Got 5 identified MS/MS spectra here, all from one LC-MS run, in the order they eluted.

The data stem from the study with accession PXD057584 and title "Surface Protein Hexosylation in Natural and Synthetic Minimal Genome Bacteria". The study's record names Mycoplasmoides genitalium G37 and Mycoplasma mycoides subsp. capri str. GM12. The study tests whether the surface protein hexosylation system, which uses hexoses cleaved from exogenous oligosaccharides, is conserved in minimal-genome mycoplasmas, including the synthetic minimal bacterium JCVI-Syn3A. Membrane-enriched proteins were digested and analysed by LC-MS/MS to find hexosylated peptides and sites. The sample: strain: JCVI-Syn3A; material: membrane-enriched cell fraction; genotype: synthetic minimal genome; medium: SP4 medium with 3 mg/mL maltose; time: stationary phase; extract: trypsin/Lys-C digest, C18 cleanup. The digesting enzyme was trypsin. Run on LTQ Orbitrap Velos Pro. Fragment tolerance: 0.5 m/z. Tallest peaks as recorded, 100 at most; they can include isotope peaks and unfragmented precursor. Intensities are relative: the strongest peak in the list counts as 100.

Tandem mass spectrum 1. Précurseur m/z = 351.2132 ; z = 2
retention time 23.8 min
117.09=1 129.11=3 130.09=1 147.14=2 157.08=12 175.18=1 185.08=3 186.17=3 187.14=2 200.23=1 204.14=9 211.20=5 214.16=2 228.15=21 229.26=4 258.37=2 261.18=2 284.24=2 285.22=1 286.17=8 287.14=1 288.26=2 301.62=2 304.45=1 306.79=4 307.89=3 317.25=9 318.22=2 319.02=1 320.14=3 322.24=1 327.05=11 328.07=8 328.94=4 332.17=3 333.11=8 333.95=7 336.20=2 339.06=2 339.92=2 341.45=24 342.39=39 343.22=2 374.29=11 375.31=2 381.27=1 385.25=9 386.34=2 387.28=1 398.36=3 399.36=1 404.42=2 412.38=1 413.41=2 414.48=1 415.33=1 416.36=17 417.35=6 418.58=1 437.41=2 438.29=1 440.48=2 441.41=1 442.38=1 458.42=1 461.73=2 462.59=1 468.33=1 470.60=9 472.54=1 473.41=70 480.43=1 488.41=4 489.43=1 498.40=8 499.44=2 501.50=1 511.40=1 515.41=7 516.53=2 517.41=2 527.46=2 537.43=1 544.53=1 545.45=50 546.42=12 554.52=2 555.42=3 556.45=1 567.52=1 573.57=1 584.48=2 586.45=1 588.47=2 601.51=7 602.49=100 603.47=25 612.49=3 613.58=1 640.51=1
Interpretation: VGEVIGK
Estimated confidence: 99%
Elemental formula: C31H56N8O10 | Calculated monoisotopic mass: 700.4119 Da | Matched intensity: 51% | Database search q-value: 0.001 | Precursor neutral mass: 700.412 Da
Assigned peaks: [(602.49, "y6+"), (545.45, "y5+"), (342.39, "precursor-H2O++"), (603.47, "y6+ isotope"), (416.36, "y4+"), (546.42, "y5+ isotope"), (157.08, "b2+"), (204.14, "y2+"), (385.25, "b4+"), (317.25, "y3+"), (286.17, "b3+"), (498.40, "b5+"), (417.35, "y4+ isotope"), (398.36, "y4-H2O+"), (555.42, "b6+"), (584.48, "y6-H2O+"), (499.44, "b5+ isotope"), (386.34, "b4+ isotope"), (399.36, "y4-H2O+ isotope"), (556.45, "b6+ isotope")]

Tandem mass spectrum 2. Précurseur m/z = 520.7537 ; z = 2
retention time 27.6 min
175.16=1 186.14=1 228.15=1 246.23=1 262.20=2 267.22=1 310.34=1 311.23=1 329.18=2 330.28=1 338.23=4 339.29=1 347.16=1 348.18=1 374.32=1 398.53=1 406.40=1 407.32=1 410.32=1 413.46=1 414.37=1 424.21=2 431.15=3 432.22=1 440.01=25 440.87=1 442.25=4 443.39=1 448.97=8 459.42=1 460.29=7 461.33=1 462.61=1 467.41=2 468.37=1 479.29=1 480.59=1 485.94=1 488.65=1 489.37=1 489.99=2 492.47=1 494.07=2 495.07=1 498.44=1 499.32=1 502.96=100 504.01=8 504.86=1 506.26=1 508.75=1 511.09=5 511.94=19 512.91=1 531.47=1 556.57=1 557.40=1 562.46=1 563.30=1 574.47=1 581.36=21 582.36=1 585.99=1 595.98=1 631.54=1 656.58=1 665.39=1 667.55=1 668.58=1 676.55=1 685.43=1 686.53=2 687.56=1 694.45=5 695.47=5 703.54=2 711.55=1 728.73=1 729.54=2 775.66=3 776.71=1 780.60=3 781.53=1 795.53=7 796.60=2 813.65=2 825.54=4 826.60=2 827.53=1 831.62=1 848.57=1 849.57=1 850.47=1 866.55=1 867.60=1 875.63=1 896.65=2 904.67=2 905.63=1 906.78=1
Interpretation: GSTTLNEYR
Estimated confidence: 99%
Elemental formula: C43H69N13O17 | Calculated monoisotopic mass: 1039.4934 Da | Matched intensity: 35% | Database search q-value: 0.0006 | Precursor neutral mass: 1039.493 Da
Assigned peaks: [(440.01, "y7-H2O++"), (581.36, "y4+"), (511.94, "precursor-H2O++"), (448.97, "y7++"), (460.29, "b5+"), (795.53, "y6+"), (694.45, "y5+"), (442.25, "b5-H2O+"), (338.23, "y2+"), (796.60, "y6+ isotope"), (467.41, "y3+"), (329.18, "b4-H2O+"), (443.39, "b5-H2O+ isotope"), (461.33, "b5+ isotope"), (468.37, "y3+ isotope"), (582.36, "y4+ isotope")]

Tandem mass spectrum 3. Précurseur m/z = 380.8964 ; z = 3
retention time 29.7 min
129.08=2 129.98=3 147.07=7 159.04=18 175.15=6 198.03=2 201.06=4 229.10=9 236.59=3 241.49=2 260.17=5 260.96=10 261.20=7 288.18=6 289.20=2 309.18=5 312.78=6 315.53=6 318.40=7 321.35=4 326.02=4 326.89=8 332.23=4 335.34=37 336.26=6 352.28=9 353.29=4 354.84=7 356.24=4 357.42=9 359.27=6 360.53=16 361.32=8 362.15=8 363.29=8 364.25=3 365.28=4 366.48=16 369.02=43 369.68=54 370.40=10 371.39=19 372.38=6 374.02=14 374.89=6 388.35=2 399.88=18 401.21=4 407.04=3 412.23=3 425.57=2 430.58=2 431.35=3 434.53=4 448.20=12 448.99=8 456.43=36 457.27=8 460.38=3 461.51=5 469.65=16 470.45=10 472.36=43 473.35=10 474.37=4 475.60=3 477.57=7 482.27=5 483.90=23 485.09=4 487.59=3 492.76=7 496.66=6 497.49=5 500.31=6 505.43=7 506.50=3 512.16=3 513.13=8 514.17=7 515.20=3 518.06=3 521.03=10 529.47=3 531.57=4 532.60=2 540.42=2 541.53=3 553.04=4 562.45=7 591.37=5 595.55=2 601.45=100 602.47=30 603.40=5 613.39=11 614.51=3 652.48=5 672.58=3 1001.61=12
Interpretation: VENLANVILR
Estimated confidence: 85%
Lower-ranked matches: WRGIRPTVR (5%)
More than one sequence is compatible with the scan.
Elemental formula: C50H89N15O15 | Calculated monoisotopic mass: 1139.6663 Da | Matched intensity: 12% | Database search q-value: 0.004 | Precursor neutral mass: 1139.667 Da
Assigned peaks, assuming the first: [(456.43, "b4+"), (483.90, "b9++"), (399.88, "y7++"), (229.10, "b2+"), (457.27, "b4+ isotope"), (175.15, "y1+"), (500.31, "y4+"), (288.18, "y2+"), (401.21, "y3+")]

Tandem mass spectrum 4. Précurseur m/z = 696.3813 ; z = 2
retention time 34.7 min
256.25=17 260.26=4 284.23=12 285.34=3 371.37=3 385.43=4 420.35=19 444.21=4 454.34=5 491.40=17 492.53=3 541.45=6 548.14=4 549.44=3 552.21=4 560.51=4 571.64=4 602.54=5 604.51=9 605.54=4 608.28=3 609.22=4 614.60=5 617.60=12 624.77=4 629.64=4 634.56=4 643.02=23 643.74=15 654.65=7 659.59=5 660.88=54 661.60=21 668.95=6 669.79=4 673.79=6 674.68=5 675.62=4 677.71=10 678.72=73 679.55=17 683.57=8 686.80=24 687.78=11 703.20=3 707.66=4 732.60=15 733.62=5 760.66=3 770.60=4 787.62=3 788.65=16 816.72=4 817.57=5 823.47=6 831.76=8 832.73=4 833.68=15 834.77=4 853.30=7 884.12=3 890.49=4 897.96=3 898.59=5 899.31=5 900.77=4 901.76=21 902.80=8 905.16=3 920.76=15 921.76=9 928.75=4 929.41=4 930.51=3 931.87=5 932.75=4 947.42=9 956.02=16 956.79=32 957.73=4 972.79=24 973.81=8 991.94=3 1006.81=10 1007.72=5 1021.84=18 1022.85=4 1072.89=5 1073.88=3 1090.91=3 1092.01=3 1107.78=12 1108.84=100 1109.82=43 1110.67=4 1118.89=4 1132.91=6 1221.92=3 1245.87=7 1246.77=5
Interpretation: [Carbamidomethyl]-LISTSTQIAC[Carbamidomethyl]LK
Estimated confidence: 85%
Elemental formula: C59H106N16O20S | Calculated monoisotopic mass: 1390.7490 Da | Matched intensity: 42% | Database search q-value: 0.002 | Precursor neutral mass: 1390.748 Da
Assigned peaks: [(1108.84, "y10+"), (1109.82, "y10+ isotope"), (972.79, "b9+"), (901.76, "b8+"), (420.35, "y3+"), (1021.84, "y9+"), (491.40, "y4+"), (256.25, "a2+"), (788.65, "b7+"), (833.68, "y7+"), (920.76, "y8+"), (732.60, "y6+"), (284.23, "b2+"), (604.51, "y5+"), (921.76, "y8+ isotope"), (973.81, "b9+ isotope"), (902.80, "b8+ isotope"), (1245.87, "b11+"), (541.45, "b5-H2O+"), (1132.91, "b10+"), (733.62, "y6+ isotope"), (1246.77, "b11+ isotope"), (770.60, "b7-H2O+"), (816.72, "y7-NH3+"), (1022.85, "y9+ isotope"), (834.77, "y7+ isotope"), (605.54, "y5+ isotope"), (371.37, "b3+"), (492.53, "y4+ isotope"), (1221.92, "y11+")]

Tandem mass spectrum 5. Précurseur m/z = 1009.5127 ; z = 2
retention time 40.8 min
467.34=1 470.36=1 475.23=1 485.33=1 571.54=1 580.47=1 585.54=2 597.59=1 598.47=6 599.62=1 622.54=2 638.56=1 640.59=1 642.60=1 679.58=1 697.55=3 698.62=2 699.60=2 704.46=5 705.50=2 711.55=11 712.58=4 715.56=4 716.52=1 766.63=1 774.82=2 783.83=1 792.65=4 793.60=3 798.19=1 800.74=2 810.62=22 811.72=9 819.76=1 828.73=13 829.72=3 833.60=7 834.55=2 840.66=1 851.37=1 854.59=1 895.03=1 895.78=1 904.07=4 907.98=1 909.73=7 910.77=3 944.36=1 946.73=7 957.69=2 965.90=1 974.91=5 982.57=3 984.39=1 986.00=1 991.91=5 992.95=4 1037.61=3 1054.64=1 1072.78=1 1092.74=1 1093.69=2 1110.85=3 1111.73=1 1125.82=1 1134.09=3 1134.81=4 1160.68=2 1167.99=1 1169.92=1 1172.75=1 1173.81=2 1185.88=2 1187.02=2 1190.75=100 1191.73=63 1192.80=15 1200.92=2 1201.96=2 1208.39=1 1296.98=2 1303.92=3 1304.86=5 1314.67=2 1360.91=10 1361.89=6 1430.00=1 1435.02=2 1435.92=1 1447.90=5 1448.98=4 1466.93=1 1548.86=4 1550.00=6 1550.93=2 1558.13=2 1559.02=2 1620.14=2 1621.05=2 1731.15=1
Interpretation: IVSVATSGIPFLENDDANR
Estimated confidence: 99%
Elemental formula: C87H140N24O31 | Calculated monoisotopic mass: 2017.0116 Da | Matched intensity: 58% | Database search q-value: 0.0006 | Precursor neutral mass: 2017.011 Da
Assigned peaks: [(1190.75, "y10+"), (1191.73, "y10+ isotope"), (810.62, "y15++ or b9-H2O+"), (828.73, "b9+"), (1360.91, "y12+"), (946.73, "y8+"), (833.60, "y7+"), (1361.89, "y12+ isotope"), (1447.90, "y13+"), (704.46, "y6+"), (1548.86, "y14+"), (715.56, "b8+"), (1448.98, "y13+ isotope"), (829.72, "b9+ isotope"), (1303.92, "y11+"), (697.55, "b8-H2O+"), (834.55, "y7+ isotope"), (705.50, "y6+ isotope"), (716.52, "b8+ isotope")]